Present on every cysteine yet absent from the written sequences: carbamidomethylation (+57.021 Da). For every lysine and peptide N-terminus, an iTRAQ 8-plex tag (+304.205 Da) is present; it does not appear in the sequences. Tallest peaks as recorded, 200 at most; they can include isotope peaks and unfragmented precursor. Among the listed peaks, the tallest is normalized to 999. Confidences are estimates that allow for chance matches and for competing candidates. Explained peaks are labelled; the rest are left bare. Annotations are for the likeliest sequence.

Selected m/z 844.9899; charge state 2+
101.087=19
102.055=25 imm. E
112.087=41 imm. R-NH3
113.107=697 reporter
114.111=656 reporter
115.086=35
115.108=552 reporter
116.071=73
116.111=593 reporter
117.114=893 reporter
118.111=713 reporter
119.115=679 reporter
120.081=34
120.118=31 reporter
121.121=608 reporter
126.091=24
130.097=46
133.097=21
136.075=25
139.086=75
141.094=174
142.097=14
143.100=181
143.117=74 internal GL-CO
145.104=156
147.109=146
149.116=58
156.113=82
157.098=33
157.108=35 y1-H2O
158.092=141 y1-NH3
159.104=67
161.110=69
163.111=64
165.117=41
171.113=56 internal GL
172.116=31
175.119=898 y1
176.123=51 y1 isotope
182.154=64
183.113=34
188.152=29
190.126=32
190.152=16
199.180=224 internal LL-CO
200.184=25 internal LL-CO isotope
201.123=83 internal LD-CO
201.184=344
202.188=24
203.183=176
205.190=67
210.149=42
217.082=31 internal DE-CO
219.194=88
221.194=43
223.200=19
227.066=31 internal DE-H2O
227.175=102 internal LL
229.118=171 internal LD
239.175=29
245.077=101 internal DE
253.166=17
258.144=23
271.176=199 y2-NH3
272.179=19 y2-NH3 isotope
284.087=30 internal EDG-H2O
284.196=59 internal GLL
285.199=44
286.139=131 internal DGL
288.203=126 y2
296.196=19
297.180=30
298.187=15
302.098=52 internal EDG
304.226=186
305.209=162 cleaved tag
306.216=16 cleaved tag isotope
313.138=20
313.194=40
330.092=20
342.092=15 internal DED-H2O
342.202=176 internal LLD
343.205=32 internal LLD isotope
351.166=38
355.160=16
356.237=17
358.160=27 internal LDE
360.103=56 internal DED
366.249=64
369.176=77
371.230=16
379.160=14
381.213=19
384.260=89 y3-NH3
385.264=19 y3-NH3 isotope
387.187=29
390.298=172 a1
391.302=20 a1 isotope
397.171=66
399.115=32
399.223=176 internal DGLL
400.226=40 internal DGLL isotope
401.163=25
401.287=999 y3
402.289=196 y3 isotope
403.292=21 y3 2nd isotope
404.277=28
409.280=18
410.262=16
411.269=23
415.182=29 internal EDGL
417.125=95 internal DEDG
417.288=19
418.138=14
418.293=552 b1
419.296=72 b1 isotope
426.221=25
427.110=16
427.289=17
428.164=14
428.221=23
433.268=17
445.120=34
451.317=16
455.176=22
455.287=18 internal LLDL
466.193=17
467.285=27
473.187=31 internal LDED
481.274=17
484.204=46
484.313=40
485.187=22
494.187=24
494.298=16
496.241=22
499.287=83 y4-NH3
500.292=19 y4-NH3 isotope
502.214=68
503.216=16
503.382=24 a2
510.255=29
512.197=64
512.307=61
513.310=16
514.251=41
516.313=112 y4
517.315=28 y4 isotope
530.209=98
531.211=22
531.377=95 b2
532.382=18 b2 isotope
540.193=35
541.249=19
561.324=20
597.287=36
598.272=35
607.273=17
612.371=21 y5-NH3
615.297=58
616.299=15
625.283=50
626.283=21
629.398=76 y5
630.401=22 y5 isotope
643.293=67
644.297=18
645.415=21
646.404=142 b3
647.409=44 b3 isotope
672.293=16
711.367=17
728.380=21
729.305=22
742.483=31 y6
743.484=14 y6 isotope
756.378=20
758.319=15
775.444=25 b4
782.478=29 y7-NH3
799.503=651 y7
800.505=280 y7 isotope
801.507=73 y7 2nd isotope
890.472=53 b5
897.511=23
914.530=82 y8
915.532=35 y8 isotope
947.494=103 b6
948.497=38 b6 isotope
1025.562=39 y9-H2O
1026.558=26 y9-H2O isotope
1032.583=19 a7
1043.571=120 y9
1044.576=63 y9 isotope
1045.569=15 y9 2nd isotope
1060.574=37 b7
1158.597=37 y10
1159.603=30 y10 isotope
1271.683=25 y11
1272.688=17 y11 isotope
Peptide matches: {"ILDEDGLLDLIR": "near certain, 99%"}
Modifications: only the fixed ones
Calculated mass: 1687.9663 Da
Matched intensity: 74%
Bond coverage: 11 of 11
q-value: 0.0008
Source protein: Replication factor C subunit 1 (Rfc1, A6JDF1)
Location: 465-476
Observed mass: 1687.965 Da

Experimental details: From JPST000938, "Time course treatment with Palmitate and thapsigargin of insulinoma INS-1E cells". Sample organism: Rattus rattus. Proteins were cut into peptides with trypsin. For these measurements the instrument was LTQ Orbitrap Velos and fragmentation was done by HCD.